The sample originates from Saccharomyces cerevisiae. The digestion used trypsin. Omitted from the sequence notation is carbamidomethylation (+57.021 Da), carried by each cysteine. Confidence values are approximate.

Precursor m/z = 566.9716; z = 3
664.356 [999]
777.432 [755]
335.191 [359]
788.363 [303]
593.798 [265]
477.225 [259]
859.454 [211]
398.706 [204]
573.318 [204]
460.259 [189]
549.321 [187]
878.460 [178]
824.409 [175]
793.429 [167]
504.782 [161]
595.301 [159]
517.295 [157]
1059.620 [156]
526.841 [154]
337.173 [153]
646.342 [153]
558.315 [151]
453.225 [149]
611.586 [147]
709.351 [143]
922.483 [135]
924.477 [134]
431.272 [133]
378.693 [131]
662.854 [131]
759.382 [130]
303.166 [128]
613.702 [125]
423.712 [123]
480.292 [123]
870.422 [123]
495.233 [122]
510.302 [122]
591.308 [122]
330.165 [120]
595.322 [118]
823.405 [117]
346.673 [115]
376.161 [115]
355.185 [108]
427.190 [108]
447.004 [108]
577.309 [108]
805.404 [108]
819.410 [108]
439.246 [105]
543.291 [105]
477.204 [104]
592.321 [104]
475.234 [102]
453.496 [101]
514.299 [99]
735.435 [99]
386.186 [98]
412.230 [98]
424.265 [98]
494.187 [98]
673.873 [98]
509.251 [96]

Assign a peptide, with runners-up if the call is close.
- NDKHLTNVLDTISTK: 99%

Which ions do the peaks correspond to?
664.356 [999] y6
777.432 [755] y7
335.191 [359] y3
788.363 [303] none
593.798 [265] none
477.225 [259] b4-H2O
859.454 [211] none
398.706 [204] none
573.318 [204] none
460.259 [189] none
549.321 [187] y5
878.460 [178] none
824.409 [175] none
793.429 [167] none
504.782 [161] none
595.301 [159] none
517.295 [157] none
1059.620 [156] none
526.841 [154] none
337.173 [153] none
646.342 [153] y6-H2O
558.315 [151] none
453.225 [149] b8-NH3^2
611.586 [147] none
709.351 [143] b6
922.483 [135] b8
924.477 [134] none
431.272 [133] none
378.693 [131] none
662.854 [131] y12-NH3^2
759.382 [130] none
303.166 [128] none
613.702 [125] none
423.712 [123] none
480.292 [123] KHLT internal
870.422 [123] none
495.233 [122] b4
510.302 [122] none
591.308 [122] none
330.165 [120] LDT internal
595.322 [118] none
823.405 [117] b7
346.673 [115] b6-NH3^2
376.161 [115] none
355.185 [108] b6^2
427.190 [108] none
447.004 [108] none
577.309 [108] none
805.404 [108] b7-H2O
819.410 [108] none
439.246 [105] none
543.291 [105] none
477.204 [104] none
592.321 [104] none
475.234 [102] none
453.496 [101] none
514.299 [99] none
735.435 [99] none
386.186 [98] none
412.230 [98] none
424.265 [98] none
494.187 [98] none
673.873 [98] none
509.251 [96] none

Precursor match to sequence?
theoretical_mz=566.9722; error=-1.1 ppm.

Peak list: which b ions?
b4, b6, b7 and b8.